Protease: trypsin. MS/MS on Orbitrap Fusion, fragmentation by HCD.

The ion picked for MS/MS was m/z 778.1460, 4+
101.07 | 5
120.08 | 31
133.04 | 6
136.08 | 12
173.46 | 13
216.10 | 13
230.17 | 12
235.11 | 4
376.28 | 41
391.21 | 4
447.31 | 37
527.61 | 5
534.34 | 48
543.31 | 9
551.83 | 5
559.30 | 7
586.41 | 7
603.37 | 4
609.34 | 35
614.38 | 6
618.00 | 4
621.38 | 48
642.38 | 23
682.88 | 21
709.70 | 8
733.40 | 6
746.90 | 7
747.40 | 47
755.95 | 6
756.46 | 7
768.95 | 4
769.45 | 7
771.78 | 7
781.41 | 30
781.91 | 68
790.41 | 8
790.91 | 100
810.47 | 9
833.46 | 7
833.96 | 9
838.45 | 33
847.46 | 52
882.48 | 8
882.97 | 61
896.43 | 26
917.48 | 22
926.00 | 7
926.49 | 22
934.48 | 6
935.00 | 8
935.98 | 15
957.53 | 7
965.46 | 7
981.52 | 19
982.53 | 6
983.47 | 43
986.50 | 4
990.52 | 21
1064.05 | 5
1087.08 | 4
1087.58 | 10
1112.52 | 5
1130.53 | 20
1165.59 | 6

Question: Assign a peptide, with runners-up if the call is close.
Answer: (tmt)-IK(tmt)SGEEDFESLASQFSDC(cam)SSAK(tmt)
Match probability: 0.99

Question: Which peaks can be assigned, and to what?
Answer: {"y_1 +K(tmt)": 376.28, "y_2 +A": 447.31, "y_3 +S": 534.34, "y_4 +S": 621.38, "y_5 +C(cam)": 781.41, "y_5(2+)": 391.21, "y_6 +D": 896.43, "y_7 +S": 983.47, "y_8 +F": 1130.53, "b_6(2+)": 551.83, "b_7(2+) +D": 609.34, "b_8(2+) +F": 682.88, "b_9(2+) +E": 747.40, "b_10(2+) +S": 790.91, "b_11(2+) +L": 847.46, "b_12(2+) +A": 882.97, "b_13(2+) +S": 926.49, "b_14(2+) +Q": 990.52, "b_15(2+) +F": 1064.05, "y_4-18": 603.37, "y_7-18": 965.46, "y_8-18": 1112.52, "b_10-18(2+)": 781.91, "b_11-18(2+)": 838.45, "b_13-18(2+)": 917.48, "b_14-18(2+)": 981.52, "internal SQ": 216.10, "internal FS": 235.11, "Imm-Q": 101.07, "Imm-F": 120.08, "Imm-C(cam)": 133.04, "whole tag": 230.17}

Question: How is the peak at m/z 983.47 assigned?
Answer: m/z 983.47, ion y_7, the last 7 residues (SDCSSAK), charge 1+.

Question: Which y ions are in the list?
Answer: y1, y2, y3, y4, y5, y6, y7 and y8.